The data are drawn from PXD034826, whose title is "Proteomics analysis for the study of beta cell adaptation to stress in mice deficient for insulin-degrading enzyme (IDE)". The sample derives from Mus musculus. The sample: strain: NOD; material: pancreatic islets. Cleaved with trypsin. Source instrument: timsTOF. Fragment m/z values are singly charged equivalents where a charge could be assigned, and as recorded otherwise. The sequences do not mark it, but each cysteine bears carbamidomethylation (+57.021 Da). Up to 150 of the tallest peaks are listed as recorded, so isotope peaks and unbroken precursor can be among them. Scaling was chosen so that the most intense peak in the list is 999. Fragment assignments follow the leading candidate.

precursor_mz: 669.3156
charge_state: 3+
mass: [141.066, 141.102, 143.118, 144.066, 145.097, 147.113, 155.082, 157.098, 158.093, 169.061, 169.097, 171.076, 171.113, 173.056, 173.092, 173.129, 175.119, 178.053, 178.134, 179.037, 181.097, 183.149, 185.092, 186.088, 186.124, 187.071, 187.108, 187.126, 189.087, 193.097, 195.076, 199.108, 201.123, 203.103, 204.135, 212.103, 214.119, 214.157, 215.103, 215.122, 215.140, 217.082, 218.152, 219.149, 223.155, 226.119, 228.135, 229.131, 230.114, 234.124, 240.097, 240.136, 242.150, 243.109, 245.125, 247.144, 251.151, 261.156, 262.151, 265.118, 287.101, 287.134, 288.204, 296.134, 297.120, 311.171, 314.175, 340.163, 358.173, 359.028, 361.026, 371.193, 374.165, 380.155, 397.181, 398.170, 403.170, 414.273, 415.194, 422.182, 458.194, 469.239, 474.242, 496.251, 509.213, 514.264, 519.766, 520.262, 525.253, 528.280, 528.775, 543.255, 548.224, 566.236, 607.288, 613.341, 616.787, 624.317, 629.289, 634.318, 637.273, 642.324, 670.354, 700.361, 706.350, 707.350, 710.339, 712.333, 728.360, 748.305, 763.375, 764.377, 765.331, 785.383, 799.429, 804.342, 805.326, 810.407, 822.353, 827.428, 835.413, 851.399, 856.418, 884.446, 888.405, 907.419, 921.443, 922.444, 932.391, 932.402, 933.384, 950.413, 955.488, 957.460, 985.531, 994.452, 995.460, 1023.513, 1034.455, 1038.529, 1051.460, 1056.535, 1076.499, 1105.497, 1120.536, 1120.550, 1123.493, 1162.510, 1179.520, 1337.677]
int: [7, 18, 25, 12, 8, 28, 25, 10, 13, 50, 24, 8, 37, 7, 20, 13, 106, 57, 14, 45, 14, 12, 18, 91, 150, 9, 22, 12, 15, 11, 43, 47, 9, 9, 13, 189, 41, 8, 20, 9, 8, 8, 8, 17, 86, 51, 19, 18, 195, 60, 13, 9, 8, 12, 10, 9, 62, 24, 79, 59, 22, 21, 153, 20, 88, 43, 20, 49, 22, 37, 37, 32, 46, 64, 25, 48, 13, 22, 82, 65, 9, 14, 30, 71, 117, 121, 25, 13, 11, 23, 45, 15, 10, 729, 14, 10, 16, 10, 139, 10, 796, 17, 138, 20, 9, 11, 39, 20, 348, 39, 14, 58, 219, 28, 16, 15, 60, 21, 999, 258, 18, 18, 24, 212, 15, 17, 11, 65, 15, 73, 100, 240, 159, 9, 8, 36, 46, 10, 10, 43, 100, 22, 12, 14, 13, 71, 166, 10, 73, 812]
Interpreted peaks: 175.119 y1, 262.151 y2, 422.182 y3, 509.213 y4, 566.236 y5, 637.273 y6, 765.331 y7, 822.353 y8, 950.413 y9, 1051.460 y10, 1179.520 y12, 173.056 b2, 287.101 b3, 415.194 b4, 514.264 b5, 629.289 b6, 728.360 b7, 827.428 b8, 884.446 b9, 955.488 b10, 1056.535 b11, 528.775 b11++, 158.093 y1-NH3, 245.125 y2-NH3, 548.224 y5-H2O, 748.305 y7-NH3, 374.165 y7-H2O++, 804.342 y8-H2O, 805.326 y8-NH3, 403.170 y8-NH3++, 932.402 y9-H2O, 933.384 y9-NH3, 397.181 b4-H2O, 398.170 b4-NH3, 496.251 b5-H2O, 810.407 b8-NH3, 469.239 b10-H2O++, 1038.529 b11-H2O, 519.766 b11-H2O++, 520.262 b11-NH3++, 907.419 b19-H2O++, 700.361 a7, 799.429 a8, 145.097 internal AT-CO, 155.082 internal AT-H2O, 157.098 internal VG, 173.092 internal AT, 186.088 internal QG, 187.108 internal VD-CO, 212.103 internal TQ-H2O, 215.103 internal VD, 228.135 internal VGA, 230.114 internal TQ, 287.134 internal TQG, 358.173 internal GATQ, 371.193 internal DVVG
Best hit: DGNKVDVVGATQGQAGSCSR
Conf.: 99%
Formula: C78H132N28O32S; Precursor mass error: -1.7 ppm; Matched intensity: 64%; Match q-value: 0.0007; Protein: Eukaryotic translation initiation factor 4B (Eif4b, Q8BGD9); Position in protein: 526-545; Organism: Mus musculus; Precursor neutral mass: 2004.925 Da; Order not shown by the fragments: D1-G2